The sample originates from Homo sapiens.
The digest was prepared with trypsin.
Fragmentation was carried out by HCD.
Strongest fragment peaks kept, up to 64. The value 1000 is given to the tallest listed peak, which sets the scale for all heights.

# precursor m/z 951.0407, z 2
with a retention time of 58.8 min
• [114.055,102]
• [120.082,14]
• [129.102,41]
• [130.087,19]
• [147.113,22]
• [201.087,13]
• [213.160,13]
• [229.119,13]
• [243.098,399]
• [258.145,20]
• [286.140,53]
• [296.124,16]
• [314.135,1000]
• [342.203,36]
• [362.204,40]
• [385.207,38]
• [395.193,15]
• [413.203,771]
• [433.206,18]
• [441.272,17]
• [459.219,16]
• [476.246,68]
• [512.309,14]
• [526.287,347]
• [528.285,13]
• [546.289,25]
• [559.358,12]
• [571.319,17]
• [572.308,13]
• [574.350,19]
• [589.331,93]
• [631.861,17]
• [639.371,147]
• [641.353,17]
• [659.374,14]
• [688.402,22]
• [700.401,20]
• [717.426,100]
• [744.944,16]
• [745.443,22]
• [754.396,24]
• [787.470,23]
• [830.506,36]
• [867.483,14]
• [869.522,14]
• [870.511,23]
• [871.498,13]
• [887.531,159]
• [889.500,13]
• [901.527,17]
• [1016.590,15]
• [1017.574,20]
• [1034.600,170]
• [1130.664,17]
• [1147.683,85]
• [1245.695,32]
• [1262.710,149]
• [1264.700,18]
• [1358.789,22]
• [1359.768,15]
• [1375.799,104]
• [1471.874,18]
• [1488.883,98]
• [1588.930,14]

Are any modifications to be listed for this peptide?
Yes, modified as follows: acetylation on the N-terminus.

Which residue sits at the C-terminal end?
Lysine, written K.

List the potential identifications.
(+42.01)-AEAVLIDLFGLKLNSQK (99%)

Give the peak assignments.
147.113 y1 +K; 362.204 y3 +SQ; 476.246 y4 +N; 589.331 y5 +L; 717.426 y6 +K; 830.506 y7 +L; 887.531 y8 +G; 1034.600 y9 +F; 1147.683 y10 +L; 574.350 y10++; 1262.710 y11 +D; 631.861 y11++; 1375.799 y12 +I; 688.402 y12++; 1488.883 y13 +L; 744.944 y13++; 114.055 b1 +(+42.01)-A; 243.098 b2 +E; 314.135 b3 +A; 413.203 b4 +V; 526.287 b5 +L; 639.371 b6 +I; 754.396 b7 +D; 867.483 b8 +L; 129.102 y1-H2O; 130.087 y1-NH3; 258.145 y2-NH3; 459.219 y4-NH3; 571.319 y5-H2O; 572.308 y5-NH3; 700.401 y6-NH3; 869.522 y8-H2O; 870.511 y8-NH3; 1016.590 y9-H2O; 1017.574 y9-NH3; 1130.664 y10-NH3; 1245.695 y11-NH3; 296.124 b3-H2O; 395.193 b4-H2O; 286.140 a3; 385.207 a4; 201.087 int EA; 213.160 int VL; 229.119 int ID; 342.203 int LID; 433.206 int DLFG; 441.272 int VLID; 120.082 immonium F; 745.443 y13++ iso1

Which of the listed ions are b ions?
b1, b2, b3, b4, b5, b6, b7 and b8.

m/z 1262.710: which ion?
For m/z 1262.710, the assignment is y11: the last 11 residues (DLFGLKLNSQK), charge 1+.